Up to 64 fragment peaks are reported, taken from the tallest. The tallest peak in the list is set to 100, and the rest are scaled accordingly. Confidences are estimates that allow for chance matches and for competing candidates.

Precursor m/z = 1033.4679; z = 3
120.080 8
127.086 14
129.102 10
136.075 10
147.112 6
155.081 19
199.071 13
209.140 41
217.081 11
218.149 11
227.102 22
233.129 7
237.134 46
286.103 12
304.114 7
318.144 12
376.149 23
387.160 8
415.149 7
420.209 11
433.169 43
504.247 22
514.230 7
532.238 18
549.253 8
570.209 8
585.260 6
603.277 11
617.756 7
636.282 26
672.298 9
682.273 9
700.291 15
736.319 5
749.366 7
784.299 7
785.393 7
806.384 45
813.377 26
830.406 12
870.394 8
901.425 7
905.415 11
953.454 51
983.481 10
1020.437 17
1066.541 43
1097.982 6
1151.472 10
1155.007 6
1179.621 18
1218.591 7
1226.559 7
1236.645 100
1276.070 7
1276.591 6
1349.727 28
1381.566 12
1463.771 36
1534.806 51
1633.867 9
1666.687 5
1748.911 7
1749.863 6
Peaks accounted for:
237.134,b2+ +HV
905.415,b8+
1020.437,b9+ +D
1151.472,b10+ +M
1381.566,b12+ +TE
1666.687,b15+ +LGD
1097.982,b19++
1226.559,b22++ +LSG
1276.070,b23++ +V
227.102,y2-H2O+
617.756,b11-H2O++
682.273,b12-H2O++
209.140,a2+
120.080,imm(F)
Best candidate: HVPNNEDVDMTELGDLFMHLSGVESSEP
Est. probability: 90%
Other contenders: nothing close
Molecular formula: C131H200N34O49S2
Calculated monoisotopic mass: 3097.3645 Da
Precursor mass error: +5.6 ppm
Explained intensity: 20%
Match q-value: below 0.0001
From protein: E3 ubiquitin-protein ligase makorin-2 (MKRN2, Q9H000)
Protein positions: 389-416
Order taken from the database: H1-V2, P3-V8, T11-E12, L13-D15, L16-H19, L20-G22, E24-P28
Looks chimeric with: GPYDVANLGLLFGLSESDAK (2+, m/z 1033.53): y1+ 147.112, b2+ 155.081, y2+ 218.149, b3+ 318.144, y4+ 420.209, b4+ 433.169, b5+ 532.238, y5+ 549.253, b6+ 603.277, y6+ 636.282, y7+ 749.366, y8+ 806.384, b8+ 830.406, y9+ 953.454, y10+ 1066.541, y11+ 1179.621, y12+ 1236.645, y13+ 1349.727, y14+ 1463.771, y15+ 1534.806, y16+ 1633.867, y17+ 1748.911

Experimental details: The sample analysed here came from Homo sapiens. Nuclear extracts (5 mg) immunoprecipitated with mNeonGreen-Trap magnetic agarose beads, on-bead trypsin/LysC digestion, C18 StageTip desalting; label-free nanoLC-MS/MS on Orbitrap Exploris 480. enzyme=trypsin. Recorded with HCD fragmentation (instrument: Orbitrap Exploris 480).